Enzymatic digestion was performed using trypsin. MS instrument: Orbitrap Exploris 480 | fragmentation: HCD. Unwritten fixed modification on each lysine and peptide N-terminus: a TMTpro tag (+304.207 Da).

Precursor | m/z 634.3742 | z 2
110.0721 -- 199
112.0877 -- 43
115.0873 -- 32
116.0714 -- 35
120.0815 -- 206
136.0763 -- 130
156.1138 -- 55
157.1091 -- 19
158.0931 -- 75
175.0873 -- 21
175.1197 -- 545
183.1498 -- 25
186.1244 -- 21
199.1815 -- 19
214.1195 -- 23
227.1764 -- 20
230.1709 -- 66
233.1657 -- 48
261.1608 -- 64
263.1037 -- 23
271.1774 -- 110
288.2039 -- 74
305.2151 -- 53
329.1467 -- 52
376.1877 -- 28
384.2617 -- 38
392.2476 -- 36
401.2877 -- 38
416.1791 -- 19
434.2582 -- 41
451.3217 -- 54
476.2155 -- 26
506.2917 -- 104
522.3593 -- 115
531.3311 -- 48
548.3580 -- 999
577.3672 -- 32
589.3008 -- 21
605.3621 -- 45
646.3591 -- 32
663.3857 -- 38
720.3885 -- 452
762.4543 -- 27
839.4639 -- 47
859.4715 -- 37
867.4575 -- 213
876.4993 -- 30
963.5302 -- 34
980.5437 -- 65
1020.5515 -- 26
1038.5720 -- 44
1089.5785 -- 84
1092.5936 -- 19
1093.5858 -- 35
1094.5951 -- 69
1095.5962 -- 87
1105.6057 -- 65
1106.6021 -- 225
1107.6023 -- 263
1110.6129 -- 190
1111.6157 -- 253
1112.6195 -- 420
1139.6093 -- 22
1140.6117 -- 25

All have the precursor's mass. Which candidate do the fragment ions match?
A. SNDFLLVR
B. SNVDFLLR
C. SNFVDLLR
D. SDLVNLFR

B

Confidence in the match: near certain
Annotation: y1 at 175.1197; y2 at 288.2039; y3 at 401.2877; y4 at 548.3580; y5 at 663.3857; y6 at 762.4543; y7 at 876.4993; b1 at 392.2476; b2 at 506.2917; b3 at 605.3621; b4 at 720.3885; b5 at 867.4575; b6 at 980.5437; y1-H2O at 157.1091; y1-NH3 at 158.0931; y2-NH3 at 271.1774; y3-NH3 at 384.2617; y4-NH3 at 531.3311; y5-NH3 at 646.3591; y7-NH3 at 859.4715; a3 at 577.3672; a5 at 839.4639; internal-NV-CO at 186.1244; internal-LL-CO at 199.1815; internal-NV at 214.1195; internal-LL at 227.1764; internal-FL-CO at 233.1657; internal-FL at 261.1608; internal-DF at 263.1037; internal-NVD at 329.1467; internal-DFL at 376.1877; internal-NVDF at 476.2155; imm(R-NH3) at 112.0877; imm(F) at 120.0815; cleaved tag at 305.2151